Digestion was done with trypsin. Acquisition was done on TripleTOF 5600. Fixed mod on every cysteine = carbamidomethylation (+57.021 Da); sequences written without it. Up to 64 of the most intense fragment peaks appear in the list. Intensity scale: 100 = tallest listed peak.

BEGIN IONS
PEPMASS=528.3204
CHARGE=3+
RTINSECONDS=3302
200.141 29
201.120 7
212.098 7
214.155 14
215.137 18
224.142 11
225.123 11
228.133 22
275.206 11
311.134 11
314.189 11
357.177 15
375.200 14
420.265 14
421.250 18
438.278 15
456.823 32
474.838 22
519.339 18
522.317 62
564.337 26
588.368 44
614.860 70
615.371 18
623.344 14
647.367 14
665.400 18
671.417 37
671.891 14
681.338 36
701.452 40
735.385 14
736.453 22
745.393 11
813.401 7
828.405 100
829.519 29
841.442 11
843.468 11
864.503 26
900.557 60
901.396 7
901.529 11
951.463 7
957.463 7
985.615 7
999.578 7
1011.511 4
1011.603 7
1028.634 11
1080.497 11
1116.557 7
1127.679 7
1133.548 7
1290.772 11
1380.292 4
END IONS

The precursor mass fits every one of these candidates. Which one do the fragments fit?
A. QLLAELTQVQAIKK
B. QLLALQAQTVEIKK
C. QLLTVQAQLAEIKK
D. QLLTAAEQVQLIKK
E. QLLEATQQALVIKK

Answer: C, QLLTVQAQLAEIKK. Counting the matched b and y ions gives 4 for A, 3 for B, 9 for C, 6 for D and 4 for E.

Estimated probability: 99%
Matched peaks: 214.155: a2, 215.137: int. LT, 224.142: b2-H2O, 225.123: b2-NH3, 228.133: int. VQ, 275.206: y2, 438.278: b4-H2O, 522.317: precursor-H2O^3, 564.337: y10^2, 588.368: y5, 614.860: y11^2, 665.400: b6-H2O, 671.417: y12^2, 701.452: y6, 829.519: y7, 864.503: b8-H2O, 900.557: y8, 1011.603: y9-NH3, 1127.679: y10